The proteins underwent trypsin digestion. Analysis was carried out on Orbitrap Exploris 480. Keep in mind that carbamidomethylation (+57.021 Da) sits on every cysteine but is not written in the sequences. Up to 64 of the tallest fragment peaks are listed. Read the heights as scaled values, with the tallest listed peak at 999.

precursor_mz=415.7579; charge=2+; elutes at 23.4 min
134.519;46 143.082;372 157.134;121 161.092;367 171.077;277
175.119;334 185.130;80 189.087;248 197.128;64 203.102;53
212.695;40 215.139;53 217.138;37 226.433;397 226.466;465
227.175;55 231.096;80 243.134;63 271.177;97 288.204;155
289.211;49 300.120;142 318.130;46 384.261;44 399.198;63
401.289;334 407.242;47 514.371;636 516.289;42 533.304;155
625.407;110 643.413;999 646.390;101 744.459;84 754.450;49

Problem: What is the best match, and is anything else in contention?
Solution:
- STQLLLR | very strong

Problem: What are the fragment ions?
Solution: 161.092 a2, 171.077 b2-H2O, 175.119 y1, 189.087 b2, 227.175 internal LL, 271.177 y2-NH3, 288.204 y2, 300.120 b3-NH3, 384.261 y3-NH3, 401.289 y3, 407.242 prec-NH3²⁺, 514.371 y4, 625.407 y5-NH3

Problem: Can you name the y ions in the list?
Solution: y1, y2, y3 and y4.